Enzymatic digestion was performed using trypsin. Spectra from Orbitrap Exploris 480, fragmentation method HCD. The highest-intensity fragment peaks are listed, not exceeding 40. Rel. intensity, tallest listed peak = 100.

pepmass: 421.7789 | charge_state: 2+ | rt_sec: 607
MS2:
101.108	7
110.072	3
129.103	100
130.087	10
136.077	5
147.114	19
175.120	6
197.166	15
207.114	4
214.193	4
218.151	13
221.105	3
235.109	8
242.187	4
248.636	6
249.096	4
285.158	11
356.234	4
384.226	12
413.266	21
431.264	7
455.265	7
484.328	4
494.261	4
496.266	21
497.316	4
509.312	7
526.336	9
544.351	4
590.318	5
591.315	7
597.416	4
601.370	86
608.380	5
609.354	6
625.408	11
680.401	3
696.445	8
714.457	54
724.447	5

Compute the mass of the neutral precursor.
By the relation M = (m/z − 1.00728) × 2, M is 841.543 Da.

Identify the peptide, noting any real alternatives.
1. KIGLNVAK (secure)

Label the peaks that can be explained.
y1-H2O at 129.103, y6 at 601.370, y7 at 714.457, precursor-NH3^2 at 413.266, y1 at 147.114, y2 at 218.151, internal-GLNV at 384.226, b6 at 625.408, internal-GLN at 285.158, y1-NH3 at 130.087, b5 at 526.336, b7 at 696.445, b5-NH3 at 509.312, a1 at 101.108, y4 at 431.264, b6-NH3 at 608.380, a6 at 597.416, y5 at 544.351, a2 at 214.193, b2 at 242.187

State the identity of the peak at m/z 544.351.
Ion: y5. m/z: 544.351. Corresponds to the last 5 residues (LNVAK), charge 1+.

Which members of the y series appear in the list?
y1, y2, y4, y5, y6 and y7.

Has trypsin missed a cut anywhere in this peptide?
The enzyme failed to cut after K1, giving a count of 1.